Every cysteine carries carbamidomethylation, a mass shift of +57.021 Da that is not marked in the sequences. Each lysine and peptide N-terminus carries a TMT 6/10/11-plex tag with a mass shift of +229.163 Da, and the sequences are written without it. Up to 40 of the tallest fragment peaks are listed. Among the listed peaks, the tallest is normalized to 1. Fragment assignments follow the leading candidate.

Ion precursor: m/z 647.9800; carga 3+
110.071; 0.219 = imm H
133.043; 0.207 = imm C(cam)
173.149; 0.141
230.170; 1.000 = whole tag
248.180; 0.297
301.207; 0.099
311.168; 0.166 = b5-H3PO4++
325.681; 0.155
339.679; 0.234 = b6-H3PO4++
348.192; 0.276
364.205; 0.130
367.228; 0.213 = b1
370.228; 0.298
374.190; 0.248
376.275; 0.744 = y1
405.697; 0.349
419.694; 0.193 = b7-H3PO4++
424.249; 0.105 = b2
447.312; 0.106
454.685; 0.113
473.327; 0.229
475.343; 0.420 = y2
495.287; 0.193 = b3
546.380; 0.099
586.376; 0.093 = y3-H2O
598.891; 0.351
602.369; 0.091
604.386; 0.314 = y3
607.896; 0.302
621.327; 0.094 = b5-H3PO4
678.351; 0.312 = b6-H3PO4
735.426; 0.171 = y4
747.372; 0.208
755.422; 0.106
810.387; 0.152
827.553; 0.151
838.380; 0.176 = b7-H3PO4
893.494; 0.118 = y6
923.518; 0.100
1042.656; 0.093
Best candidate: HGAGS[Phospho]GCLGTMEVK
ID confidence: 99%
Lower-ranked matches: none found
Modifications: phosphorylation on S5
Chemical formula: C72[13C]8H135N20[15N]2O27PS2
Calculated mass: 1940.9255 Da
Backbone bonds with an ion: 8 of 13
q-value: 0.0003
Protein's organism: Homo sapiens
Observed mass: 1940.918 Da
Residues the ladder does not order: G4-L8, G9-T10

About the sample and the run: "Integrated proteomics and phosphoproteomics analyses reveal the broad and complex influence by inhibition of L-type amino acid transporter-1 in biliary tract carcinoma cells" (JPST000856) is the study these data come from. Organism(s): Homo sapiens. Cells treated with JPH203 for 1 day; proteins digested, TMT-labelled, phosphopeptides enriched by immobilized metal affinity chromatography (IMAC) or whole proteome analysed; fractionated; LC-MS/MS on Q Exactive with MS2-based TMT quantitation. Sample conditions: strain: HuCCT1; material: biliary tract cancer cells; extract: IMAC phosphopeptide enrichment. Protease for the digest: trypsin. Instrument: Q Exactive.